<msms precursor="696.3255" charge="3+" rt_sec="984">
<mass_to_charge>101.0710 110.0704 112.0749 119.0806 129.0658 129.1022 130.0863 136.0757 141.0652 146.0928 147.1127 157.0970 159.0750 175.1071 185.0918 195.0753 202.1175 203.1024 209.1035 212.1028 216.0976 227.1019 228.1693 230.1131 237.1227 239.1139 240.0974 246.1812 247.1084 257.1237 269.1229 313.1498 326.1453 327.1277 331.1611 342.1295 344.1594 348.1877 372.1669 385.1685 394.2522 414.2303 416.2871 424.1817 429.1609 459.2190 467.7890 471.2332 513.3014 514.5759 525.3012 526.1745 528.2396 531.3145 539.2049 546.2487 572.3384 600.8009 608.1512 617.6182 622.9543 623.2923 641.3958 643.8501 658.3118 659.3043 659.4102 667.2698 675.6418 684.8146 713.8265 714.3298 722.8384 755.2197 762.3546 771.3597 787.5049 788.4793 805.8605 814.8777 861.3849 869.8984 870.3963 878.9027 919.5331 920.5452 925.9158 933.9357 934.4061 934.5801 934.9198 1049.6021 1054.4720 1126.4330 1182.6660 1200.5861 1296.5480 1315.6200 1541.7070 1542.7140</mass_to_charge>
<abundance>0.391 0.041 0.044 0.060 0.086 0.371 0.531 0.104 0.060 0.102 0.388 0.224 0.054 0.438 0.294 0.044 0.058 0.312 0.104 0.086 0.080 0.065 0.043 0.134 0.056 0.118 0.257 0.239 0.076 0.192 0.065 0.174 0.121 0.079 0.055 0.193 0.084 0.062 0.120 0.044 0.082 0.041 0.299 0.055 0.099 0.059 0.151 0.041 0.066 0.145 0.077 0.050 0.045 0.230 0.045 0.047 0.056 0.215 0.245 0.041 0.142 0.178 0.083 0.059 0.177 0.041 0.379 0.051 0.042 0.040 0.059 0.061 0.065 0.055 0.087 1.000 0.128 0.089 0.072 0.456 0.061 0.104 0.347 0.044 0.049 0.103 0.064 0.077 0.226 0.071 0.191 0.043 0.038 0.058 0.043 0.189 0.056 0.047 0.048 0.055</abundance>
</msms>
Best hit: TTQQSPEDC[Trioxidation]DFKKDGLVK [strong, 90%]
Chemical formula: C86H139N23O35S
Precursor mass error: +1.1 ppm
Intensity explained: 70%
Ion assignments: y(1) at 147.1127 | y(2) at 246.1812 | y(4) at 416.2871 | y(5) at 531.3145 | y(6) at 659.4102 | y(7) at 787.5049 | y(7)++ at 394.2522 | y(8) at 934.5801 | y(8)++ at 467.7890 | y(9) at 1049.6021 | y(9)++ at 525.3012 | y(10) at 1200.5861 | y(10)++ at 600.8009 | y(11) at 1315.6200 | y(11)++ at 658.3118 | y(12)++ at 722.8384 | y(13) at 1541.7070 | y(13)++ at 771.3597 | y(14)++ at 814.8777 | y(15)++ at 878.9027 | b(2) at 203.1024 | b(3) at 331.1611 | b(4) at 459.2190 | b(5) at 546.2487 | y(1)-H2O at 129.1022 | y(1)-NH3 at 130.0863 | y(2)-H2O at 228.1693 | y(5)-H2O at 513.3014 | y(6)-H2O at 641.3958 | y(12)-H2O++ at 713.8265 | y(12)-NH3++ at 714.3298 | y(13)-H2O++ at 762.3546 | y(14)-H2O++ at 805.8605 | y(15)-H2O++ at 869.8984 | y(15)-NH3++ at 870.3963 | y(16)-H2O++ at 933.9357 | b(2)-H2O at 185.0918 | b(3)-H2O at 313.1498 | b(5)-H2O at 528.2396 | a(2) at 175.1071 | internal TQ-CO at 202.1175 | internal TQ-H2O at 212.1028 | internal QS at 216.0976 | internal PE at 227.1019 | internal TQ at 230.1131 | internal QQ at 257.1237 | internal PED at 342.1295 | internal SPED at 429.1609 | internal PEDC[Trioxidation]D at 608.1512 | internal PEDC[Trioxidation]DF at 755.2197 | imm(Q) at 101.0710 | y(13) isotope at 1542.7140

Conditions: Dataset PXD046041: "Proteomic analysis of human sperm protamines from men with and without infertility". Material from Homo sapiens was analysed. Sample details: material: sperm; extract: acid-extracted protamines, gel bands of protamine 1 and 2. Cleaved with trypsin. Data acquired on Orbitrap Fusion Lumos.